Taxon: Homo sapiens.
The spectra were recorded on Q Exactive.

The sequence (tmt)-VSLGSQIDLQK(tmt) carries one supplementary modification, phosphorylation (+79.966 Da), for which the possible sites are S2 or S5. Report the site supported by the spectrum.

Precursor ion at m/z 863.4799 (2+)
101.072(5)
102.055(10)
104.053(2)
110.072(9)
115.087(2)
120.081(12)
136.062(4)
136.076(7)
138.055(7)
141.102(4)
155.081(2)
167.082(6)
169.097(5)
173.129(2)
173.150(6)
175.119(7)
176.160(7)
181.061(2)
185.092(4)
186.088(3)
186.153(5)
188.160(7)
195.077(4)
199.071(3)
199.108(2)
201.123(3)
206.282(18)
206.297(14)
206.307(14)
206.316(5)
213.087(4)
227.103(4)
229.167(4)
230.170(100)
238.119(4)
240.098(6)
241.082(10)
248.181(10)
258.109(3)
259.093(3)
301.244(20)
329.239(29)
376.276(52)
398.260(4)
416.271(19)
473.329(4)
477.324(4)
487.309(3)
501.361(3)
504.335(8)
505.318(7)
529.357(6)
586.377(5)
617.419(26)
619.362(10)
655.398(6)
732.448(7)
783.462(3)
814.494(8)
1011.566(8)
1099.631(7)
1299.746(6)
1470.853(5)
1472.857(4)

The site is S5, that is, (tmt)-VSLGS(ph)QIDLQK(tmt). Take b2 at 416.271, b3 at 529.357 and b4 at 586.377: this evidence fits S5 and not S2.

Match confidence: 0.99
Assigned peaks: 230.170 [tag ion], 376.276 [y1], 329.239 [b1], 617.419 [y3], 301.244 [a1], 416.271 [b2], 814.494 [precursor-H3PO4++], 1011.566 [b8-H3PO4], 504.335 [y2], 732.448 [y4], 1099.631 [y8-H3PO4], 529.357 [b3], 655.398 [b5-H3PO4], 1299.746 [y10-H3PO4], 101.072 [Imm-Q], 586.377 [b4], 398.260 [b2-H2O], 501.361 [a3], 783.462 [b6-H3PO4]